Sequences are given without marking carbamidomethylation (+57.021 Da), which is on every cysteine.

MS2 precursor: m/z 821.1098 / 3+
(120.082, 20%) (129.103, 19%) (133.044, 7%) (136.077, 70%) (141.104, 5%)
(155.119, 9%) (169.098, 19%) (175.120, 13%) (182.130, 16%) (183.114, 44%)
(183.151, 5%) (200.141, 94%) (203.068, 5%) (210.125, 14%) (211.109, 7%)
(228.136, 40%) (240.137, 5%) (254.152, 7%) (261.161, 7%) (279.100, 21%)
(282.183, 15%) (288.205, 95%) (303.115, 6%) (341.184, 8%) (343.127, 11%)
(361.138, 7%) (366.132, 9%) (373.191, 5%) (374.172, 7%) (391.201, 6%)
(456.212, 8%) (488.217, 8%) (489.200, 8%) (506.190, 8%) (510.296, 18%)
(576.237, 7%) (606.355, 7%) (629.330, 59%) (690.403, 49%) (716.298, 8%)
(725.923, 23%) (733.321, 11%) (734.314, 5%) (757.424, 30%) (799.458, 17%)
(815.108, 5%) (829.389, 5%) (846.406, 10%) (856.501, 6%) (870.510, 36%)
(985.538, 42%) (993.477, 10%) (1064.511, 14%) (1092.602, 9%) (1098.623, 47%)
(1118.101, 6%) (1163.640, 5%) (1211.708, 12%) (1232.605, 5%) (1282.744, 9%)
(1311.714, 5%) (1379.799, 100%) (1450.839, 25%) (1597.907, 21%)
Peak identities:
- y1 +R, 175.120
- y2 +L, 288.205
- y5 +PED, 629.330
- y6 +K, 757.424
- y7 +I, 870.510
- y8 +D, 985.538
- y9 +L, 1098.623
- y10 +I, 1211.708
- y10++, 606.355
- y11 +A, 1282.744
- y12 +P, 1379.799
- y12++, 690.403
- y13 +A, 1450.839
- y13++, 725.923
- y14 +F, 1597.907
- y14++, 799.458
- b2 +QV, 228.136
- b3 +Y, 391.201
- b2-H2O, 210.125
- b2-NH3, 211.109
- b3-H2O, 373.191
- b3-NH3, 374.172
- b4-H2O, 488.217
- b4-NH3, 489.200
- b5-NH3, 576.237
- b7-H2O, 733.321
- b8-H2O, 846.406
- b9-H2O, 993.477
- b10-H2O, 1064.511
- b12-H2O, 1232.605
- a2, 200.141
- parent-H2O+++, 815.108
- int AP-CO, 141.104
- int AP, 169.098
- int DS, 203.068
- int APA, 240.137
- int IF, 261.161
- int YD, 279.100
- int PAI, 282.183
- int DSGT, 361.138
- int YDS, 366.132
- int PAILD, 510.296
- immonium F, 120.082
- immonium Y, 136.077
Best candidate: QVYDSGTIFAPAILDIKPEDLR
Estimated probability: 90%
Could also be: -
Formula: C112H177N27O35 | Precursor error: +7.1 ppm | Intensity explained: 84% | Backbone bonds with an ion: 14 of 21 | From protein: 60S acidic ribosomal protein P0 (LOC113492956, A0A7E5VDX7) | Species: Trichoplusia ni | Measured neutral mass: 2460.308 Da | Order not fixed by the main ion series: Q1-V2, D4-I8, P18-D20

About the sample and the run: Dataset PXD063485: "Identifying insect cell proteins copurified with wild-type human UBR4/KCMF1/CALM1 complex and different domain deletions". The origin of the sample is Trichoplusia ni. Conditions of this sample: strain: High Five cells; material: purified recombinant human UBR4/KCMF1/CALM1 complex with copurified insect proteins; extract: HisTrap affinity and size-exclusion purification. Cleavage enzyme: trypsin. Instrument and fragmentation method: Orbitrap Exploris 480, HCD.